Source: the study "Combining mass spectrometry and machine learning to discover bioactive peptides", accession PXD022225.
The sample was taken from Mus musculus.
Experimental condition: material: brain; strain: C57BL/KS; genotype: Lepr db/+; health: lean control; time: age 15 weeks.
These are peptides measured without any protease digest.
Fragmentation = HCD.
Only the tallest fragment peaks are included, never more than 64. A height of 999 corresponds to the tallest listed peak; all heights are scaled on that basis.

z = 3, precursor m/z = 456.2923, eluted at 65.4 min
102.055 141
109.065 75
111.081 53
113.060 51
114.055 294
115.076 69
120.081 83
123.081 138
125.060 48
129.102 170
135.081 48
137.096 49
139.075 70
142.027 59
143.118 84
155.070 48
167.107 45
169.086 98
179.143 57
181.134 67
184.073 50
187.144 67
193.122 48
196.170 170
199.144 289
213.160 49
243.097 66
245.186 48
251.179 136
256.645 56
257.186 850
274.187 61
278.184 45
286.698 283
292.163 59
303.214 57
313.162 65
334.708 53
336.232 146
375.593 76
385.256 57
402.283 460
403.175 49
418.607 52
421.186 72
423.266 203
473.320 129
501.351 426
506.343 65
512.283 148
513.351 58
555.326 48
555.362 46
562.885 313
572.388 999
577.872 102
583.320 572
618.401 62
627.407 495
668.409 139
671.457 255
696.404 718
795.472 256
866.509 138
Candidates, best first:
1. [Acetyl]-AELRALVAVKRV: very strong
Modifications: acetylation on the N-terminus | Molecular formula: C61H111N19O16 | Precursor error: +6.9 ppm | Matched intensity: 65% | Bond coverage: 10 of 11 | Neutral mass: 1365.855 Da
Peak identities:
- imm E, 102.055
- b1, 114.055
- LV internal, 213.160
- b2, 243.097
- y4(2+), 251.179
- b4(2+), 256.645
- y2, 274.187
- y5-NH3(2+), 278.184
- y5(2+), 286.698
- b5(2+), 292.163
- y6(2+), 336.232
- y10(3+), 375.593
- y3-NH3, 385.256
- y3, 402.283
- y11(3+), 418.607
- y4, 501.351
- y9(2+), 506.343
- b4, 512.283
- a5, 555.326
- y5-NH3, 555.362
- y10(2+), 562.885
- y5, 572.388
- b5, 583.320
- y11-H2O(2+), 618.401
- y11(2+), 627.407
- a6, 668.409
- y6, 671.457
- b6, 696.404
- b7, 795.472
- b8, 866.509